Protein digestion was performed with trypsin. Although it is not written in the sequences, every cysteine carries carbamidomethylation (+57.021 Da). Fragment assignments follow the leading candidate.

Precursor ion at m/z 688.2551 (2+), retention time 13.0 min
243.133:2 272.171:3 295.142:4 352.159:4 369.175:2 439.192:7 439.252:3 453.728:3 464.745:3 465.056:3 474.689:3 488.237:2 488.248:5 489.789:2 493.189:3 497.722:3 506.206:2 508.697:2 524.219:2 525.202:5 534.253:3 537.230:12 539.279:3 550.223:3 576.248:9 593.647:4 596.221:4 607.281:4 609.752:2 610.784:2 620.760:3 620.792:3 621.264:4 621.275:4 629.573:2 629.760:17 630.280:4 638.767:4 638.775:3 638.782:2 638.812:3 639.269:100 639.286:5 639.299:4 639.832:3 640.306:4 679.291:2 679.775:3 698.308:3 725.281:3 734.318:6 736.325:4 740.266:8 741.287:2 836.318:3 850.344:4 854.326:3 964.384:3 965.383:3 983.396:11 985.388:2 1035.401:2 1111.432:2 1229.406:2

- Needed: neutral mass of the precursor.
  1374.496 Da; that is (m/z − 1.00728) times 2.

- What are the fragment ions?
  295.14 = b4-H3PO4; 352.16 = b5-H3PO4; 439.19 = b6-H3PO4; 576.25 = y11 2+; 639.27 = parent-H3PO4 2+; 740.27 = y6; 965.38 = y9-H2O; 983.40 = y9; 1229.41 = b12

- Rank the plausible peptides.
  GS(+79.97)PAGSVGCCSEK
Conf.: 99%

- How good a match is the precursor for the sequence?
  +0.8 ppm, based on a calculated m/z of 688.2545.

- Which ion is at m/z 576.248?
  The peak at m/z 576.248 comes from y11 2+, that is, the last 11 residues (PAGSVGCCSEK), charge 2+.

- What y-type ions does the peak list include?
  y6, y9 and y11.

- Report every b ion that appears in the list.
  b12.